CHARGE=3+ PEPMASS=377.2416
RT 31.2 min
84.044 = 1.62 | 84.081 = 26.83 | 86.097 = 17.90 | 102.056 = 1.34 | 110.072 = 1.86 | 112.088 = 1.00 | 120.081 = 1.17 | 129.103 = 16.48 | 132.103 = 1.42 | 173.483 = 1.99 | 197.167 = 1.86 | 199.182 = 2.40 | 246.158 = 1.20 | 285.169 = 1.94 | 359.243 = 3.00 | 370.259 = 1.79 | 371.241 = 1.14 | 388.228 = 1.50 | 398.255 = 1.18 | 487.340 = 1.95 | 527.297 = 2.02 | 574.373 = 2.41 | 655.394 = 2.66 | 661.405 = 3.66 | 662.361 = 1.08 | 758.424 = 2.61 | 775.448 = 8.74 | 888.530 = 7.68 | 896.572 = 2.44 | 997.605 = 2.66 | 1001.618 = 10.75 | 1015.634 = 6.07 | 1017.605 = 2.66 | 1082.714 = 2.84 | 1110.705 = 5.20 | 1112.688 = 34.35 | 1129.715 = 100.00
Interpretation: KLLNSSKARL
Probability: 99%
Next best: none
Modifications: none
Explained intensity: 66%
Backbone bonds with an ion: 8 of 9
Species: Homo sapiens
Fragment matches: 84.081 imm. K-NH3, 86.097 imm. L/I, 112.088 imm. R-NH3, 132.103 y1, 359.243 y3, 371.241 precursor-H2O+++, 388.228 y7++, 487.340 y4, 574.373 y5, 661.405 y6, 758.424 y7-NH3, 775.448 y7, 888.530 y8, 1001.618 y9, 1129.715 precursor
Apparently also in the isolation window: RQLEKIKTI (3+), giving 285.169 b2, 398.255 b3, 527.297 b4, 655.394 b5, 896.572 b7

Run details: Sample origin: Homo sapiens. Sample details: run type: fraction series; strain: SK-N-MC expressing HLA-A*02:01; material: cells; health: Ewing sarcoma; treatment: untreated; extract: HLA class I peptides (bb7.2 immunoprecipitation); fraction: 5. Keep in mind that nobody digested this sample with a protease before measuring it. The measurements were made on Orbitrap Fusion.